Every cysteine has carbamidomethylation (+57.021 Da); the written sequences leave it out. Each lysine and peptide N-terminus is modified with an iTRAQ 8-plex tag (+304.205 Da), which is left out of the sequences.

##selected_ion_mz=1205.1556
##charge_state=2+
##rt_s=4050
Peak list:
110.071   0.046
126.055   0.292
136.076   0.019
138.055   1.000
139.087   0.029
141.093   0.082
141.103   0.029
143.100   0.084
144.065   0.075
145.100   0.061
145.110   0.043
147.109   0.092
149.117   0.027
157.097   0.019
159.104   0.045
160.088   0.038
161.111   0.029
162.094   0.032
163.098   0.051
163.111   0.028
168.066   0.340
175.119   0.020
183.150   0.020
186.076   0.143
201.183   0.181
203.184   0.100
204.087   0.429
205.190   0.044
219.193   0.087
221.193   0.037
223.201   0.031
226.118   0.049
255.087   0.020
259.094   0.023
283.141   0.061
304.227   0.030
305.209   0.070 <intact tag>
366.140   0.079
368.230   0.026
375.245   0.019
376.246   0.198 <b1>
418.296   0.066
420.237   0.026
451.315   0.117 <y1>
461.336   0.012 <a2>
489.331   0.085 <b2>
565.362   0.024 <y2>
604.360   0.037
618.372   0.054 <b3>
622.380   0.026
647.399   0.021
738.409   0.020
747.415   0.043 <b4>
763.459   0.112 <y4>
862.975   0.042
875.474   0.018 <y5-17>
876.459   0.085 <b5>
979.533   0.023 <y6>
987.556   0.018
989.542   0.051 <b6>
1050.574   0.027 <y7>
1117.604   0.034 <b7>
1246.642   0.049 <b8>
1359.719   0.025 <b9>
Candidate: AIEEELQEIASEPTNK
Est. probability: 99%
PTMs: only the fixed ones; Calculated monoisotopic mass: 2408.2896 Da; Mass error: +2.9 ppm; Cleavages seen: 13 of 15; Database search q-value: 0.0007; Species: Homo sapiens; Neutral mass: 2408.297 Da; Residues whose order the peaks leave open: S11-E12, P13-T14

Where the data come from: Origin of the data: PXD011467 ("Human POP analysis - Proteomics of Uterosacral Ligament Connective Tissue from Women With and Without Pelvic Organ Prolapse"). The sample analysed here came from Homo sapiens. Experimental condition: material: uterosacral ligament connective tissue. The enzyme used for digestion was trypsin. Tandem mass spectra were obtained on Q Exactive.